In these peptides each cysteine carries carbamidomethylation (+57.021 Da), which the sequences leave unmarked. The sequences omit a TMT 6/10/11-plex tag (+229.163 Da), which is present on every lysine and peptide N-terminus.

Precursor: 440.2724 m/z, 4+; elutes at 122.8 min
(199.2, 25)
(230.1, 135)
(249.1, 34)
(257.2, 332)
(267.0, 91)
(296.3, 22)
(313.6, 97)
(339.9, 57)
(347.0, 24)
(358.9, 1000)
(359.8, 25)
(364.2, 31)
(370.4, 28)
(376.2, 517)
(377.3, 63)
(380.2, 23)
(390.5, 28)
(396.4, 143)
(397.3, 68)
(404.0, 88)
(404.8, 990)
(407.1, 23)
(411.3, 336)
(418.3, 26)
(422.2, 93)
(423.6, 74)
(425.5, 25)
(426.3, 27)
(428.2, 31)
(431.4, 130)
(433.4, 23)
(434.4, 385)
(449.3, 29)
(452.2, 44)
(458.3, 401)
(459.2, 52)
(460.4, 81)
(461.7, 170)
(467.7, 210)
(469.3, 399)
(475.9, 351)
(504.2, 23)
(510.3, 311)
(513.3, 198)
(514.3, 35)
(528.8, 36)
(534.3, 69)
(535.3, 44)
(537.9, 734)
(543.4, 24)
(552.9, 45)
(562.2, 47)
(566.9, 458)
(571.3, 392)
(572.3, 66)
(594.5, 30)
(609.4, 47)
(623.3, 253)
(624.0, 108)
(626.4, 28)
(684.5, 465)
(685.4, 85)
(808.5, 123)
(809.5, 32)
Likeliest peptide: LDLIHES[Dehydrated]ILHK 0.90
Modifications: dehydration on S7
Formula: C76[13C]8H138N18[15N]2O20
Mass error: -0.0 ppm
Explained intensity: 81%
Backbone bonds with an ion: 9 of 10
Protein: Eukaryotic translation initiation factor 4 gamma 2 (EIF4G2, P78344)
Location: 220-230
Organism: Homo sapiens
Stretches of unproven order: L1-D2
Identified fragments:
376.2	y1
513.3	y2
257.2	y2(2+)
626.4	y3
808.5	y5
404.8	y5(2+)
469.3	y6(2+)
537.9	y7(2+)
358.9	y7(3+)
594.5	y8(2+)
434.4	y9(3+)
458.3	b2
571.3	b3
684.5	b4
411.3	b5(2+)
475.9	b6(2+)
510.3	b7(2+)
566.9	b8(2+)
623.3	b9(2+)
461.7	b10(3+)
609.4	y3-NH3
460.4	y6-H2O(2+)
543.4	a3
313.6	y6(3+) or y3(2+)
377.3	y1 isotope
459.2	b2 isotope
514.3	y2 isotope
572.3	b3 isotope
685.4	b4 isotope
809.5	y5 isotope

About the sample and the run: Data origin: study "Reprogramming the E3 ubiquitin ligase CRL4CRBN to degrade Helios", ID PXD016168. The biological source of the sample is Homo sapiens. Sample details: run type: fraction series; strain: Jurkat; material: cells; health: T-cell acute lymphoblastic leukemia cell line; time: 4 hours; tmt channels: vehicle (DMSO) x3, ALV1 1 µM, ALV2 1 µM; fraction: 2. The digest was prepared with trypsin. Mass spectrometer: Orbitrap Fusion Lumos. Fragmentation method: CID. Fragment tolerance: 0.5 m/z.